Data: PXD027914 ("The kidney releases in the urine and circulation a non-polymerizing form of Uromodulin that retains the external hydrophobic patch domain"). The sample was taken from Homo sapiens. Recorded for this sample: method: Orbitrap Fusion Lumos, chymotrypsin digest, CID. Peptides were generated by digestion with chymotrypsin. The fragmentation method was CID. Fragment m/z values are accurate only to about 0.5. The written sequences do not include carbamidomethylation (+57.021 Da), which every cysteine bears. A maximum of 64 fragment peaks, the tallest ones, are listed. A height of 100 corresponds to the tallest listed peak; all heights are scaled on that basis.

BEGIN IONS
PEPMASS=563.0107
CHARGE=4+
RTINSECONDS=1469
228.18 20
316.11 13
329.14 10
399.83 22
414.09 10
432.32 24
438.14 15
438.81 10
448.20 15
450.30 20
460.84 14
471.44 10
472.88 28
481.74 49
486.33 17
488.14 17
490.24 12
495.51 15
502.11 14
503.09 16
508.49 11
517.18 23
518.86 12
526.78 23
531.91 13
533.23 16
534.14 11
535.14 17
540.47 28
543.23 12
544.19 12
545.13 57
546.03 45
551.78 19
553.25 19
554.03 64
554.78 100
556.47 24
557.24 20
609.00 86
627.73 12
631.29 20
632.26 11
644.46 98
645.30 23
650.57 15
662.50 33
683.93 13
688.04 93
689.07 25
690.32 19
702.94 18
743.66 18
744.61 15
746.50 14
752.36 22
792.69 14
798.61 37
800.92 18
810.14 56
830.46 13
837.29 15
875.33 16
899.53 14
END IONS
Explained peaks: y11^2+ (644.46), y12^2+ (688.04), y10^2+ (609.00), y14^2+ (810.14), b9^2+ (481.74), b10^2+ (517.18), y13^2+ (752.36), b6 (631.29), b8 (875.33), b7 (746.50), b5-17 (543.23), b6 isotope (632.26)
Proposed sequence: AKTCVADESAENCDKSLHTL
Conf.: near certain
Could also be: -
PTMs: only the fixed ones | Chemical formula: C90H149N27O36S2 | Precursor mass error: +1.6 ppm | Matched intensity: 31% | Backbone bonds with an ion: 5 of 19 | Source protein: Albumin (ALB, P02768) | Protein positions: 74-93 | Protein's organism: Homo sapiens | Stretches of unproven order: A1-A6, E11-L20